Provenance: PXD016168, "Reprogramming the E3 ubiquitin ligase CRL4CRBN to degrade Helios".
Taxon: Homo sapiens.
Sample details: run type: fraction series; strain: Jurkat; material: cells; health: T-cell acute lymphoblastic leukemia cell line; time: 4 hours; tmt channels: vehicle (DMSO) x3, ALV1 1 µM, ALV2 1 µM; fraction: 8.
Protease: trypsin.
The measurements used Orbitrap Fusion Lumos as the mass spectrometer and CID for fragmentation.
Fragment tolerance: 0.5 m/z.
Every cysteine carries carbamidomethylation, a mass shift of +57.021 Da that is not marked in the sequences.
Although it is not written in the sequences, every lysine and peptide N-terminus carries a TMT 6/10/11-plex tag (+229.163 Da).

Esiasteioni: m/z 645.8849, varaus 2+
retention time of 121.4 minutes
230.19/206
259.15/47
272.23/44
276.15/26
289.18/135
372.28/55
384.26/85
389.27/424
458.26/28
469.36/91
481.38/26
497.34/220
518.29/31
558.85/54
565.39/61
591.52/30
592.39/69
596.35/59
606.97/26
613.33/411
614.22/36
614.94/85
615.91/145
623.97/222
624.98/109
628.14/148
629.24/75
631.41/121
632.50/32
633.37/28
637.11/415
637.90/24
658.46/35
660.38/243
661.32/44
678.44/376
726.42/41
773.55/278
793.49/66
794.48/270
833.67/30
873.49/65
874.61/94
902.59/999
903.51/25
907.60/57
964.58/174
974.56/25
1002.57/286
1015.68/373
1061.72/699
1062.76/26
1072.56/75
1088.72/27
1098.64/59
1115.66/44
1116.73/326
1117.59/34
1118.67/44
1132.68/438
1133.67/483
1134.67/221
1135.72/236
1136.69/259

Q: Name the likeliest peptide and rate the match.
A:
#1 PGLYLELTR 99%

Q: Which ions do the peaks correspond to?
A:
259.15  y2-NH3
276.15  y2
372.28  y3-NH3
384.26  b2
389.27  y3
469.36  a3
497.34  b3
518.29  y4
631.41  y5
637.11  precursor-H2O(2+)
660.38  b4
661.32  b4 M+1
773.55  b5
794.48  y6
902.59  b6
903.51  b6 M+1
907.60  y7
964.58  y8
1015.68  b7
1088.72  a8
1098.64  b8-H2O
1116.73  b8
1117.59  b8 M+1

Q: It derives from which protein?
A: Glycoprotein endo-alpha-1,2-mannosidase (MANEA, Q5SRI9), residues 432 to 440.